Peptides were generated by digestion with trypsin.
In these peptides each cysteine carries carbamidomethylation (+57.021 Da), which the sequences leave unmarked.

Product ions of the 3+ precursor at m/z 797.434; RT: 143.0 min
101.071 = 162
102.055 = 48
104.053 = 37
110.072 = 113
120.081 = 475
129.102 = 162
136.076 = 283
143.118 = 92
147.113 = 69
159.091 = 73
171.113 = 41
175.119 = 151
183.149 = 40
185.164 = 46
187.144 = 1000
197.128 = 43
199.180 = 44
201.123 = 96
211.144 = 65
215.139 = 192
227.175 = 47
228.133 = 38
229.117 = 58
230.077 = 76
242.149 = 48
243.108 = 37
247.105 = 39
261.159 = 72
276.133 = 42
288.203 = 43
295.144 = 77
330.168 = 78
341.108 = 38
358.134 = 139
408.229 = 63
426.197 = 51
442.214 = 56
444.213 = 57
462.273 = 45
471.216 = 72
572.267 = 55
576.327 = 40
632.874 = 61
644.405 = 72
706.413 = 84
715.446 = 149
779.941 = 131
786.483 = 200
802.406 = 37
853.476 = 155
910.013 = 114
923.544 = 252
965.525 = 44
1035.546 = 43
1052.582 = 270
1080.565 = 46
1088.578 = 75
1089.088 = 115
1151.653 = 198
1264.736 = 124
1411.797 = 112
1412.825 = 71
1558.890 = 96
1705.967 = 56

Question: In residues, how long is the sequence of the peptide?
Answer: 21 residues in total.

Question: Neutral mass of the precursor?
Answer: 2389.280 Da, where the mass equals 3 times (m/z − 1.00728).

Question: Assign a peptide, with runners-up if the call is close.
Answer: TIDNQLFFFLVEHAASGIVLR
Confidence in the match: 99%

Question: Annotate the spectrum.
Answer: y1 = 175.119, y2 = 288.203, y6 = 644.405, y7 = 715.446, y8 = 786.483, y9 = 923.544, y9++ = 462.273, y10 = 1052.582, y11 = 1151.653, y11++ = 576.327, y12 = 1264.736, y12++ = 632.874, y13 = 1411.797, y13++ = 706.413, y14 = 1558.890, y14++ = 779.941, y15 = 1705.967, y15++ = 853.476, y16++ = 910.013, y19++ = 1088.578, b2 = 215.139, b3 = 330.168, b4 = 444.213, b5 = 572.267, y10-NH3 = 1035.546, y17-NH3++ = 965.525, b2-H2O = 197.128, b4-H2O = 426.197, a2 = 187.144, GI-CO internal = 143.118, GI internal = 171.113, ID-CO internal = 201.123, ID internal = 229.117, DN internal = 230.077, QL internal = 242.149, NQ internal = 243.108, LF internal = 261.159, FF internal = 295.144, DNQ internal = 358.134, LFF internal = 408.229, FFF internal = 442.214, IDNQ internal = 471.216, imm. Q = 101.071, imm. E = 102.055, imm. H = 110.072, imm. F = 120.081, y19++ iso1 = 1089.088

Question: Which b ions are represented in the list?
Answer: b2, b3, b4 and b5.

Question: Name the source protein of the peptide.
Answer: Integrin beta-7 (Itgb7, P26011), residues 692 to 712.

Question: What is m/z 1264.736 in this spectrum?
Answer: The ion at m/z 1264.736 is y12, corresponding to the last 12 residues (LVEHAASGIVLR), charge 1+.